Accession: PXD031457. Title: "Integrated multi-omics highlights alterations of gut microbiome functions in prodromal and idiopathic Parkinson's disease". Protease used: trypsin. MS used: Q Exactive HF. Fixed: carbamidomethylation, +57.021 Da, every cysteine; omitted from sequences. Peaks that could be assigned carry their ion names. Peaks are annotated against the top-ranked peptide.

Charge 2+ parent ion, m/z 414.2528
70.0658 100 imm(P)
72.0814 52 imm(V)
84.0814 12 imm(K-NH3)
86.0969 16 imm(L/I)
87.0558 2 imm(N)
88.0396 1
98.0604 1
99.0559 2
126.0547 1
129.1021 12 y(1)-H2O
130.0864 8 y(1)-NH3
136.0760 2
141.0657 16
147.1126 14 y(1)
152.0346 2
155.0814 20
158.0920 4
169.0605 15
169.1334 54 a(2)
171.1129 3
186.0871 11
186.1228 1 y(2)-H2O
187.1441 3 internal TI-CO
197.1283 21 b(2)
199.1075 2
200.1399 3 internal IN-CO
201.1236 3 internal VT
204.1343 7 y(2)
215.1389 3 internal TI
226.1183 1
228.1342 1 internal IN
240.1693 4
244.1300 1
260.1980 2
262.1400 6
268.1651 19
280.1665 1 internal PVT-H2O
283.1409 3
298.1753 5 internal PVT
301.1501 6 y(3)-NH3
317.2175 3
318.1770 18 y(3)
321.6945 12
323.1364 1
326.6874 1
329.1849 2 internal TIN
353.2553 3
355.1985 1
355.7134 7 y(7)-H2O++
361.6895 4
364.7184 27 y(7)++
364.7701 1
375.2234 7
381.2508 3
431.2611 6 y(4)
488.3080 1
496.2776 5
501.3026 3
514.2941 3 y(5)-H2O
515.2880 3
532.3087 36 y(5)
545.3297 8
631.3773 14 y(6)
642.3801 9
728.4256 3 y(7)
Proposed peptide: VPVTINGK (firm, 99%)
Molecular formula: C37H66N10O11; Calculated monoisotopic mass: 826.4913 Da; Error: -0.2 ppm; Share of listed intensity explained: 71%; Backbone bonds with an ion: 7 of 7; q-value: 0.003; Precursor neutral mass: 826.491 Da; Order taken from the database: none